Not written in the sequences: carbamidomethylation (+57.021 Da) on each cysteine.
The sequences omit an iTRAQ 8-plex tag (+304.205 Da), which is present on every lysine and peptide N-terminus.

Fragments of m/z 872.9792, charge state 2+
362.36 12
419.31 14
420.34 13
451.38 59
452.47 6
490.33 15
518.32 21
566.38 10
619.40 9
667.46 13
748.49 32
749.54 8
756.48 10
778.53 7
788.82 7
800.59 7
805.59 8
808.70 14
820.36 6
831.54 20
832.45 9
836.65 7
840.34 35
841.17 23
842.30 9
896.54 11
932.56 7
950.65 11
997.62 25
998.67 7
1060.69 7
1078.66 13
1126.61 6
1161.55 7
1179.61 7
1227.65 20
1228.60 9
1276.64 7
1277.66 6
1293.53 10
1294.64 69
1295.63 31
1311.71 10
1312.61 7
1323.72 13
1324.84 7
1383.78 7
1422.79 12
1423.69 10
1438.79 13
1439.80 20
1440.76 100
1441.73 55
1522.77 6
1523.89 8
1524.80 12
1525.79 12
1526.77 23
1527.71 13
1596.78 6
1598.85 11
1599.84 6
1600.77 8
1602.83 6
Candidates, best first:
1. GGVTETTQTDK 99%
Modifications: only the fixed ones
Bond coverage: 10 of 10
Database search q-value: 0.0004
Measured neutral mass: 1743.944 Da
Stretches of unproven order: none
Fragment assignments:
362.36 12 b1+
419.31 14 b2+
420.34 13 ?
451.38 59 y1+
452.47 6 y1+ iso1
490.33 15 a3+ or y6-H2O++
518.32 21 b3+
566.38 10 y2+
619.40 9 b4+
667.46 13 y3+
748.49 32 b5+
749.54 8 b5+ iso1
756.48 10 ?
778.53 7 y4-NH3+
788.82 7 ?
800.59 7 ?
805.59 8 ?
808.70 14 ?
820.36 6 ?
831.54 20 b6-H2O+
832.45 9 b6-H2O+ iso1
836.65 7 ?
840.34 35 ?
841.17 23 ?
842.30 9 ?
896.54 11 y5+
932.56 7 b7-H2O+
950.65 11 b7+
997.62 25 y6+
998.67 7 y6+ iso1
1060.69 7 b8-H2O+
1078.66 13 b8+
1126.61 6 y7+
1161.55 7 b9-H2O+
1179.61 7 b9+
1227.65 20 y8+
1228.60 9 y8+ iso1
1276.64 7 b10-H2O+
1277.66 6 ?
1293.53 10 ?
1294.64 69 b10+
1295.63 31 b10+ iso1
1311.71 10 ?
1312.61 7 ?
1323.72 13 ?
1324.84 7 ?
1383.78 7 y10+
1422.79 12 ?
1423.69 10 ?
1438.79 13 ?
1439.80 20 ?
1440.76 100 ?
1441.73 55 ?
1522.77 6 ?
1523.89 8 ?
1524.80 12 ?
1525.79 12 ?
1526.77 23 ?
1527.71 13 ?
1596.78 6 ?
1598.85 11 ?
1599.84 6 ?
1600.77 8 ?
1602.83 6 ?

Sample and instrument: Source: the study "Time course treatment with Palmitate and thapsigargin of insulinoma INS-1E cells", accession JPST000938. The analysed material came from Rattus rattus. The sample: material: INS-1E insulinoma cells; strain: INS-1E. The enzyme used for digestion was trypsin. Instrument: LTQ Orbitrap Velos; fragmentation: CID. Expect fragment mass errors of up to 0.5 m/z.